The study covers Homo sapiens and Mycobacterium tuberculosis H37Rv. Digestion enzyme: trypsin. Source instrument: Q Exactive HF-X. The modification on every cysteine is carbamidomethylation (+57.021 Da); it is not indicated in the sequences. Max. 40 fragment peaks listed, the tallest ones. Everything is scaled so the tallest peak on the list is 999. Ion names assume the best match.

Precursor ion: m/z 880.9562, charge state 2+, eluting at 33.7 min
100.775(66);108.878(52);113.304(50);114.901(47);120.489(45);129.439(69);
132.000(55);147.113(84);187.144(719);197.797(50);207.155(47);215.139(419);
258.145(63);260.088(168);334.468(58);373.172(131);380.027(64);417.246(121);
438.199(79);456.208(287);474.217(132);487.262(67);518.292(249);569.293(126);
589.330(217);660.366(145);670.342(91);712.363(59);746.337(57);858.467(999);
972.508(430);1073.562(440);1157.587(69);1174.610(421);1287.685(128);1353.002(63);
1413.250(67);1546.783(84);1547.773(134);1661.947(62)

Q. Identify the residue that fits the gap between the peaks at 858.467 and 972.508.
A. With a residue mass of 114.043, asparagine (N) matches the gap of 114.041.

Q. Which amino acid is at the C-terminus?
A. Lysine, written K.

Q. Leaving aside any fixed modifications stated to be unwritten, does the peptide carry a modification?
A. No.

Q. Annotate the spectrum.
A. 147.113 y1 +K | 417.246 y4 +GNV | 518.292 y5 +T | 589.330 y6 +A | 660.366 y7 +A | 858.467 y9 +PT | 972.508 y10 +N | 1073.562 y11 +T | 1174.610 y12 +T | 1287.685 y13 +L | 1546.783 y16 +SGD | 215.139 b2 +TL | 474.217 b5 +SGD | 1157.587 y12-NH3 | 456.208 b5-H2O | 569.293 b6-H2O | 670.342 b7-H2O | 187.144 a2 | 258.145 int(LSG) | 260.088 int(SGD) | 373.172 int(LSGD) | 1547.773 y16+i

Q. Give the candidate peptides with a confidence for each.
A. TLSGDLTTNPTAATGNVK
Confidence: confident, 99%

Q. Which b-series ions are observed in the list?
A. b2 and b5.

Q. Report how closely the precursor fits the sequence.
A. The expected m/z is 880.9549, making the error +1.5 ppm.

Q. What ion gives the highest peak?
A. m/z: 858.467 | Ion: y9 | Description: the last 9 residues (PTAATGNVK), charge 1+

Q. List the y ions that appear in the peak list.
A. y1, y4, y5, y6, y7, y9, y10, y11, y12, y13 and y16.